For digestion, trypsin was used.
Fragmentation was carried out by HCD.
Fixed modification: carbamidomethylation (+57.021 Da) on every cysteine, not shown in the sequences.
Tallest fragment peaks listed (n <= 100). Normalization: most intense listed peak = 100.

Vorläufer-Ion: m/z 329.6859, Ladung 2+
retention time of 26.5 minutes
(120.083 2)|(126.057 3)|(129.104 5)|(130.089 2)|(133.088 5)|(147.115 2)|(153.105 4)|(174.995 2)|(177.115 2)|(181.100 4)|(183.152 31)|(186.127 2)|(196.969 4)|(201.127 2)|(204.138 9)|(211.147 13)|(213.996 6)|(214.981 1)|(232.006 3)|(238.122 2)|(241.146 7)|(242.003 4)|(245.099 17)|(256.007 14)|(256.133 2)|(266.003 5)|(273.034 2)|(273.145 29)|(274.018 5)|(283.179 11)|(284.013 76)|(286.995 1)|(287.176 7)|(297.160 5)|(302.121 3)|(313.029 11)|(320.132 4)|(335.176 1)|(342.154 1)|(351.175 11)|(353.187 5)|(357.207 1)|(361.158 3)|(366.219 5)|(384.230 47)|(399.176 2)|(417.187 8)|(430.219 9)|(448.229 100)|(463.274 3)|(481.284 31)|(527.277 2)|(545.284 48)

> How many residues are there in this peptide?
It contains 6 residues.

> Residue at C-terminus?
Lysine [K].

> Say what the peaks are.
147.12  y1
204.14  y2
351.18  y3
448.23  y4
545.28  y5
273.15  y5++
211.15  b2
129.10  y1-H2O
130.09  y1-NH3
186.13  y2-H2O
287.18  y3-CH4SO
384.23  y4-CH4SO
430.22  y4-H2O
481.28  y5-CH4SO
241.15  y5-CH4SO++
183.15  a2
245.10  internal PM[Oxidation]
302.12  internal PM[Oxidation]G
342.15  internal PPM[Oxidation]
399.18  internal PPM[Oxidation]G

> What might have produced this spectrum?
LPPM[Oxidation]GK
Confidence: very high

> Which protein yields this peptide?
SAM pointed domain-containing Ets transcription factor (SPDEF, O95238), residues 168 to 173.

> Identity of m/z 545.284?
m/z 545.284 is identified as y5, representing the last 5 residues (PPMGK), charge 1+.